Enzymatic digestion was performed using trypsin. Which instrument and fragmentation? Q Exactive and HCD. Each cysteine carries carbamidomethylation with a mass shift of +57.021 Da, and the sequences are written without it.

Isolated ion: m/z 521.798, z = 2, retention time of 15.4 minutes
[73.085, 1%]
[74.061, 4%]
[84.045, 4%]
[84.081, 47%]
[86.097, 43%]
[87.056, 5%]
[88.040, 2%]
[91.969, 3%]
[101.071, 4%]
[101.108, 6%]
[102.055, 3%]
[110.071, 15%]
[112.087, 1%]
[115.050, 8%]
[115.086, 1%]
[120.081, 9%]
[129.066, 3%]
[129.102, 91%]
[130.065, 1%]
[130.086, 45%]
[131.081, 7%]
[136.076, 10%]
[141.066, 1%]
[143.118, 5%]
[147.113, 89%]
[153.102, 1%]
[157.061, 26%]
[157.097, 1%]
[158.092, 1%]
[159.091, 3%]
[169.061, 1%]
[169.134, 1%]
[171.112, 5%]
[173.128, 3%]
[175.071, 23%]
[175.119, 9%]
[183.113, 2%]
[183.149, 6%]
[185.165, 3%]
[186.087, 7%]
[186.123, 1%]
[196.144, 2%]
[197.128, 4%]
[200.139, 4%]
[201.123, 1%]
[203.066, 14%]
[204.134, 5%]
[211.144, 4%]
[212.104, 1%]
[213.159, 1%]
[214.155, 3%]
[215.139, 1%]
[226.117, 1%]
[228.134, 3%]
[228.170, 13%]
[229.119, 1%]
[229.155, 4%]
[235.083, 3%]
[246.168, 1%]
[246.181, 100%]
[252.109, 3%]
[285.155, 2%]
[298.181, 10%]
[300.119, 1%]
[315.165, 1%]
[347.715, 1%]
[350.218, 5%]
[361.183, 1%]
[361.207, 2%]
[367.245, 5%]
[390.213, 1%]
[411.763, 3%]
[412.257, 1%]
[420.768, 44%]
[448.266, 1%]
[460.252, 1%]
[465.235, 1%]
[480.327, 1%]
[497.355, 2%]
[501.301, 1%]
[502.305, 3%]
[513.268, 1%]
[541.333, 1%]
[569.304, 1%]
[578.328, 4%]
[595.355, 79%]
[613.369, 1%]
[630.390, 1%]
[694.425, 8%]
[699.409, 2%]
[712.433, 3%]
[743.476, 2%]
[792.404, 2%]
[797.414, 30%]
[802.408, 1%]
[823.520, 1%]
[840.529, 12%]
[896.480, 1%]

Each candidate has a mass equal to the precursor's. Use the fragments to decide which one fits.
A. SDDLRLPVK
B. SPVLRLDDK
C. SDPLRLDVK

The answer is C, SDPLRLDVK. b and y ions that find a matching peak: 7 for A, 2 for B and 13 for C.

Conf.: confident, 99%
Annotated peaks: 147.11 -> y1; 246.18 -> y2; 361.21 -> y3; 630.39 -> y5; 743.48 -> y6; 840.53 -> y7; 420.77 -> y7^2; 203.07 -> b2; 300.12 -> b3; 569.30 -> b5; 285.16 -> b5^2; 797.41 -> b7; 896.48 -> b8; 129.10 -> y1-H2O; 130.09 -> y1-NH3; 228.17 -> y2-H2O; 229.16 -> y2-NH3; 613.37 -> y5-NH3; 411.76 -> y7-H2O^2; 412.26 -> y7-NH3^2; 175.07 -> a2; 183.15 -> internal-PL-CO; 201.12 -> internal-LD-CO; 211.14 -> internal-PL; 229.12 -> internal-LD; 367.25 -> internal-PLR; 480.33 -> internal-PLRL; 595.36 -> internal-PLRLD; 694.43 -> internal-PLRLDV; 84.08 -> immonium K-NH3; 86.10 -> immonium L/I; 88.04 -> immonium D; 101.11 -> immonium K; 112.09 -> immonium R-NH3